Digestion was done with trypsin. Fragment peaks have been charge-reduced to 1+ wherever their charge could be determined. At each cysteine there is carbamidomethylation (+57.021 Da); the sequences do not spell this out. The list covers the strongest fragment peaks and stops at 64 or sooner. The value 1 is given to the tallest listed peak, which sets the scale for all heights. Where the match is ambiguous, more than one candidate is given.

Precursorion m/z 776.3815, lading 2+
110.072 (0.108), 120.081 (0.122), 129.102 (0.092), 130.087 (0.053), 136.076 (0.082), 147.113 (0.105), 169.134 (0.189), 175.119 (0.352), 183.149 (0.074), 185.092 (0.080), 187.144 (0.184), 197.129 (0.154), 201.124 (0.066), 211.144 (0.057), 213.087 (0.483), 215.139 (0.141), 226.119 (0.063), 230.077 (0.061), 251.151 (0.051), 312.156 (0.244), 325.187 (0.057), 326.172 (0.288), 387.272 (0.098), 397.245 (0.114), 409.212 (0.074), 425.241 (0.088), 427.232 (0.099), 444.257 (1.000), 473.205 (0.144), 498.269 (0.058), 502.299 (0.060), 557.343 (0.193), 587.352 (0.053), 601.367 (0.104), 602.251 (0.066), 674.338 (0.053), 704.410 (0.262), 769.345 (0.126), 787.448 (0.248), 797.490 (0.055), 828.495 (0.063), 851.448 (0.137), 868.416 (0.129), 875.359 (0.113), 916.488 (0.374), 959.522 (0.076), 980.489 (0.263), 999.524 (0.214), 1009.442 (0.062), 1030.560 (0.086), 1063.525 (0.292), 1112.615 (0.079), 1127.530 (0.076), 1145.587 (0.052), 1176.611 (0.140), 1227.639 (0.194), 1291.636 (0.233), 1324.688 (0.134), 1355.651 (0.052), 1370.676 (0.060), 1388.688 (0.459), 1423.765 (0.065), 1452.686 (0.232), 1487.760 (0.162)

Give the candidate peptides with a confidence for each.
#1 VPDLM[+15.9949]EM[+15.9949]FLPATR, 99%

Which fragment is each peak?
imm(F) at 120.081 | a(2) at 169.134 | y(1) at 175.119 | b(2) at 197.129 | b(3) at 312.156 | int. PDL at 326.172 | a(4) at 397.245 | b(4) at 425.241 | y(4)-NH3 at 427.232 | y(4) at 444.257 | int. PDLM[+15.9949] at 473.205 | y(5) at 557.343 | int. PDLM[+15.9949]E at 602.251 | y(6) at 704.410 | y(7)-CH4SO at 787.448 | y(7) at 851.448 | y(8)-CH4SO at 916.488 | y(8) at 980.489 | y(9)-CH4SO at 1063.525 | y(9) at 1127.530 | y(10)-CH4SO at 1176.611 | y(11)-CH4SO at 1291.636 | y(12)-CH4SO at 1388.688 | y(12) at 1452.686

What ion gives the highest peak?
The ion y(4) accounts for m/z 444.257: the last 4 residues (PATR), charge 1+.

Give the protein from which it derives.
AP-1 complex subunit gamma (LOC118267054, A0A9R0EIU4, Spodoptera frugiperda), residues 215 to 227 (other genes whose proteins hold it: 2).